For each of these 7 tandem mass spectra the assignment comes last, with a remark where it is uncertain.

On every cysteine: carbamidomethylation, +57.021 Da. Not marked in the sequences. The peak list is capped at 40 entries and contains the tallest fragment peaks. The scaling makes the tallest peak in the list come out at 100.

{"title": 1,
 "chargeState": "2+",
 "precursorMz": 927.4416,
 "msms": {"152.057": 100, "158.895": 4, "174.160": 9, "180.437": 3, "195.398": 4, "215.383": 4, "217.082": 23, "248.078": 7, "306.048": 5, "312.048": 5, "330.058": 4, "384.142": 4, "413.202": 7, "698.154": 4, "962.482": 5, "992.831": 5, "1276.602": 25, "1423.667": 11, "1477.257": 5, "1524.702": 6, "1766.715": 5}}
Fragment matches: y8 at 962.482; y11 +N[+0.9840]AQ at 1276.602; y12 +F at 1423.667; y13 +T at 1524.702; b2 +SE at 217.082; b4-H2O at 413.202
Peptide: SEITFN[+0.9840]AQLEQSTEQK
Certainty: likely, 65%
Also possible: SEITFNAQ[+0.9840]LEQSTEQK, unlikely, 25%; another sequence or form, unlikely, 10%

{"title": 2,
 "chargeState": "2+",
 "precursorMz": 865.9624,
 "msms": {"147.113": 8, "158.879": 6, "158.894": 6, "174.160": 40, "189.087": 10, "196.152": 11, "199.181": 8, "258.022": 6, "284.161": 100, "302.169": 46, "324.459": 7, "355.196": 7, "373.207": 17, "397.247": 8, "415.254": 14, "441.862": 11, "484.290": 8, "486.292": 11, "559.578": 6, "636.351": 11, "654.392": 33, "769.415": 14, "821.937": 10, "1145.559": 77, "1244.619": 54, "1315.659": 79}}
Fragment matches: y1 +K at 147.113; y4 +SLH at 484.290; y6 +GI at 654.392; y7 +N[+0.9840] at 769.415; y10 +DNF at 1145.559; y11 +V at 1244.619; y12 +A at 1315.659; y15++ +TIL at 821.937; b2 +ST at 189.087; b3 +I at 302.169; b4 +L at 415.254; b5 +A at 486.292; b3-H2O at 284.161; b4-H2O at 397.247
Peptide: STILAVDNFN[+0.9840]GISLHK via the M+1 peak
Certainty: likely, 80%
Also possible: another sequence or form, unlikely, 20%

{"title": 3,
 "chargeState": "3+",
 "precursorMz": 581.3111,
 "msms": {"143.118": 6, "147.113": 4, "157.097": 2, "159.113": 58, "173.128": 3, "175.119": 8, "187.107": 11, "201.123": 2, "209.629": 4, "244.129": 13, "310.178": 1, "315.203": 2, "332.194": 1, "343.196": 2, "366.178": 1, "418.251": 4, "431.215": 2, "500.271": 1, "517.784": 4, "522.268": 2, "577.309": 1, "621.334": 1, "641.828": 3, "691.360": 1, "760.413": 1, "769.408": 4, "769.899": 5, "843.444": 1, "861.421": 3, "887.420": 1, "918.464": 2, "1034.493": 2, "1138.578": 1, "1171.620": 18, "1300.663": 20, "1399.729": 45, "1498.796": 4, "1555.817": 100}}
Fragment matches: y1 +R at 175.119; y3 +SR at 418.251; y3++ at 209.629; y9++ at 517.784; y10 +H at 1171.620; y11 +E at 1300.663; y12 +V at 1399.729; y13 +V at 1498.796; y13+++ at 500.271; y14 +G at 1555.817; b2 +SV at 187.107; b3 +G at 244.129; b4 +V at 343.196; y8-NH3 at 918.464; y10-H2O++ at 577.309; y11-H2O++ at 641.828; y12-H2O++ at 691.360; y14-H2O++ at 769.408; y14-NH3++ at 769.899; a2 at 159.113; a4 at 315.203; int. VG at 157.097; int. VT-CO at 173.128; int. VT at 201.123; int. VEH at 366.178
Peptide: SVGVVEHVTSLTN[+0.9840]SRR
Certainty: confident, 98%
Modifications: deamidation on N13 | Formula: C72H124N24O26 | Monoisotopic mass: 1740.9119 Da | Bonds covered: 8 of 15

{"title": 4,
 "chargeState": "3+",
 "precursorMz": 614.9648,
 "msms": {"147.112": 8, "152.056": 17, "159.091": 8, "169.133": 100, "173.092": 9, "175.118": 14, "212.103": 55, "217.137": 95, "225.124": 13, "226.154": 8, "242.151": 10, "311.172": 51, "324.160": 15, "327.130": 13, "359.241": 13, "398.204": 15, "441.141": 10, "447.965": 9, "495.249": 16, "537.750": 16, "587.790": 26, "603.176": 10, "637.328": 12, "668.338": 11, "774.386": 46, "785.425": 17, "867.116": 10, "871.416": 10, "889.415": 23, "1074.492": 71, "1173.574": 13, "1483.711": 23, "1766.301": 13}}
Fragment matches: y1 +R at 175.118; y3 +IA at 359.241; y5 +YD at 637.328; y6 +H at 774.386; y7 +N[+0.9840] at 889.415; y9 +GQ at 1074.492; y9++ at 537.750; y10 +V at 1173.574; y13 +PNV at 1483.711; y13+++ at 495.249; a2 at 217.137; int. PN at 212.103; int. PNV at 311.172; int. DPN at 327.130
Peptide: IMDPNVVGQN[+0.9840]HYDIAR
Certainty: confident, 98%
Modifications: deamidation on N10 | Formula: C79H123N23O26S | Monoisotopic mass: 1841.8730 Da | Bonds covered: 8 of 15

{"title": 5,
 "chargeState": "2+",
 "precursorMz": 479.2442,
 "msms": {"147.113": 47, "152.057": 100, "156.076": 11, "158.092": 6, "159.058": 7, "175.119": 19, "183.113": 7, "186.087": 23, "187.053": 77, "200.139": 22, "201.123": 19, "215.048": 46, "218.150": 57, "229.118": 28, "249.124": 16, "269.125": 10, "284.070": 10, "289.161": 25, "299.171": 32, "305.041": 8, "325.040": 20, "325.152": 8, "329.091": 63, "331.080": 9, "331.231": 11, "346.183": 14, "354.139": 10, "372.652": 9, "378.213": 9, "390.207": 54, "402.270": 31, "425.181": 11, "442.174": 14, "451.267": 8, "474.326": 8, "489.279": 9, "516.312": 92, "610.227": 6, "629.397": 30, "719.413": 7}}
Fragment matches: y1 +K at 147.113; y2 +A at 218.150; y3 +L at 331.231; y4 +A at 402.270; y5 +N at 516.312; y6 +L at 629.397; b3 +CAN[-17.0265] at 329.091; b4 +L at 442.174; y2-H2O at 200.139; y2-NH3 at 201.123; b6-NH3 at 610.227; int. LNA at 299.171; int. N[-17.0265]LN at 325.152
Peptide: CAN[-17.0265]LNALAK
Certainty: likely, 65%
Also possible: another sequence or form, unlikely, 35%

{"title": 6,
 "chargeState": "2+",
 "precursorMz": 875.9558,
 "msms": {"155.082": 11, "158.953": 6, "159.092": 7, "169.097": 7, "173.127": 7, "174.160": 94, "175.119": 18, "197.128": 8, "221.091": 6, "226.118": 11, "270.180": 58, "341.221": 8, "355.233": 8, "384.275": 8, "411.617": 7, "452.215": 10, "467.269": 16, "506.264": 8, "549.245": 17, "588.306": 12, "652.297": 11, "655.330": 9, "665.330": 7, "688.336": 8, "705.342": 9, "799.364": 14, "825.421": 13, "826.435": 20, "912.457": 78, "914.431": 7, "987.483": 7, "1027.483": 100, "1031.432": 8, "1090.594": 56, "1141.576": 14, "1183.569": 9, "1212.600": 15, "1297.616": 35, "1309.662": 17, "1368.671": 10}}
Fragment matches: y4 at 452.215; y6 +AE at 652.297; y7 +F at 799.364; y8 +L at 912.457; y9++ +V at 506.264; y11 +N[+0.9840]G at 1183.569; y12 +N at 1297.616; y13 +A at 1368.671; y16++ +GIL at 826.435; b3 +VGI at 270.180; int. GILA at 355.233
Peptide: VGILANN[+0.9840]GVLFAESAM[+15.9949]K
Certainty: probable, 95%
Modifications: deamidation on N7 and oxidation on M16 | Formula: C77H127N19O25S | Monoisotopic mass: 1749.8971 Da | Bonds covered: 10 of 16

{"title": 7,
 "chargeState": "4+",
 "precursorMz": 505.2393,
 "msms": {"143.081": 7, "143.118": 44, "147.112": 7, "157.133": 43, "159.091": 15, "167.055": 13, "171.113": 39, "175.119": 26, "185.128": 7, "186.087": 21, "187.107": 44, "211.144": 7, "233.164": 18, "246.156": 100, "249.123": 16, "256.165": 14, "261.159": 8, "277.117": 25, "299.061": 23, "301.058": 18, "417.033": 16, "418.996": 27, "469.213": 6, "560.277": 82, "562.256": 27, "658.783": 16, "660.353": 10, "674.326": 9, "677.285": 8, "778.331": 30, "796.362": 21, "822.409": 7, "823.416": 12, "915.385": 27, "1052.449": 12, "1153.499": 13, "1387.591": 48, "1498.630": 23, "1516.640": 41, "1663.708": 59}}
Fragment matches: y1 +R at 175.119; y2 +A at 246.156; y5 +NSD at 562.256; y6 +N[+0.9840] at 677.285; y7 +T at 778.331; y8 +H at 915.385; y9 +H at 1052.449; y10 +T at 1153.499; y11++ +Y at 658.783; y12 +A at 1387.591; y13 +E at 1516.640; y14 +F at 1663.708; b2 +VA at 171.113; y13-H2O at 1498.630; a2 at 143.118; int. AA at 143.081; int. AL-CO at 157.133; int. AL at 185.128; int. LF-CO at 233.164; int. FE-CO at 249.123; int. AAL at 256.165; int. LF at 261.159; int. FE at 277.117
Peptide: VAALFEAYTHHTN[+0.9840]NSDAR
Certainty: probable, 95%
Modifications: deamidation on N13 | Formula: C87H128N26O30 | Monoisotopic mass: 2016.9290 Da | Bonds covered: 13 of 17

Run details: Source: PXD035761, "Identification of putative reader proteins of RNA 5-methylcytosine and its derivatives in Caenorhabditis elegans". Sample species: Caenorhabditis elegans. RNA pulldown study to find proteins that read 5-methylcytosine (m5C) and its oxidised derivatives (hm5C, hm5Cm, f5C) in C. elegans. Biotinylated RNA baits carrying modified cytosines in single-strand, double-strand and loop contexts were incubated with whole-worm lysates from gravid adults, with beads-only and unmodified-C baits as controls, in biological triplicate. For digestion, trypsin was used. The instrument was Q Exactive. Multiply charged fragments may be listed at their singly charged m/z, since the data were charge-deconvoluted.